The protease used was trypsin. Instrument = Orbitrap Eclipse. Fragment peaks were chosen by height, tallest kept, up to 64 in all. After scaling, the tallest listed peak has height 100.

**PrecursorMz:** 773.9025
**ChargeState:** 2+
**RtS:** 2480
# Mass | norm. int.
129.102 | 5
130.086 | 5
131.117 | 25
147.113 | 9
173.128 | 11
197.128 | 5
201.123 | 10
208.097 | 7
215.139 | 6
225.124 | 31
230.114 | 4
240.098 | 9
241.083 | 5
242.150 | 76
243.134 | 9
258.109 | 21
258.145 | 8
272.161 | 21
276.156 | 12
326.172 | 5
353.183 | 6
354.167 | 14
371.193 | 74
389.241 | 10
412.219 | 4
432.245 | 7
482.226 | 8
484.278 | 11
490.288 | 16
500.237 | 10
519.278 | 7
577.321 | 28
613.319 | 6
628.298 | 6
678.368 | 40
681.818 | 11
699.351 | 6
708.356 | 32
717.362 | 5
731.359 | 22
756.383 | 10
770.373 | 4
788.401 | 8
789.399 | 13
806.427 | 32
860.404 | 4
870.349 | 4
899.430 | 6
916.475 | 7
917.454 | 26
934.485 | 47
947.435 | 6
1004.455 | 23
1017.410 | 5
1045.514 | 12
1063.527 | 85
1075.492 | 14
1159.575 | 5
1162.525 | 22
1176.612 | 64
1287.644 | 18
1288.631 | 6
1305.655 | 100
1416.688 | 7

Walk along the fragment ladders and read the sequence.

From precursor m/z 773.9025 and charge 2+, the neutral mass comes to 1545.790 Da.

y ladder from the C-terminus, baseline water + proton = 19.018:
y1 147.113: +128.095 = K
y2 276.156: +129.043 = E
y3 389.241: +113.085 = L/I
y4 490.288: +101.047 = T
y5 577.321: +87.033 = S
y6 678.368: +101.047 = T
y7 806.427: +128.059 = Q
y8 934.485: +128.058 = Q
y9 1063.527: +129.042 = E
y10 1176.612: +113.085 = L/I
y11 1305.655: +129.043 = E
Between the last y ion and the whole peptide (MH+): 241.14 = a mass that would fit L/I + Q

b series (read from the N-terminus; start 1.007, a proton):
b2 242.150: +241.143 = a mass that would fit L/I + Q
b3 371.193: +129.043 = E
b4 484.278: +113.085 = L/I
b5 613.319: +129.041 = E

Putting the steps together: <241.143>ELEQQTSTLEK. This is not a full sequence. Any L could be I.

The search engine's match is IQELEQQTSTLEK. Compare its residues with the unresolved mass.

241.143 = IQ (calculated 241.143)
Its calculated mass is 1545.789 Da, and the precursor gives 1545.790.

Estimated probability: 99%
Marked peaks: {"1305.655": "y11", "1063.527": "y9", "242.150": "b2", "371.193": "b3", "1176.612": "y10", "934.485": "y8", "678.368": "y6", "708.356": "y12-H2O++", "806.427": "y7", "225.124": "b2-NH3", "577.321": "y5", "917.454": "y8-NH3", "258.109": "internal QE", "1287.644": "y11-H2O", "490.288": "y4", "354.167": "b3-NH3", "789.399": "y7-NH3", "1045.514": "y9-H2O", "276.156": "y2", "484.278": "b4", "500.237": "internal QELE", "389.241": "y3", "240.098": "internal QE-H2O", "243.134": "internal EL", "147.113": "y1", "258.145": "y2-H2O", "916.475": "y8-H2O", "1416.688": "y12-NH3", "1288.631": "y11-NH3", "215.139": "internal TL", "613.319": "b5", "353.183": "b3-H2O", "197.128": "internal TL-H2O", "1159.575": "y10-NH3", "129.102": "y1-H2O", "130.086": "y1-NH3", "717.362": "y12++", "230.114": "internal QT"}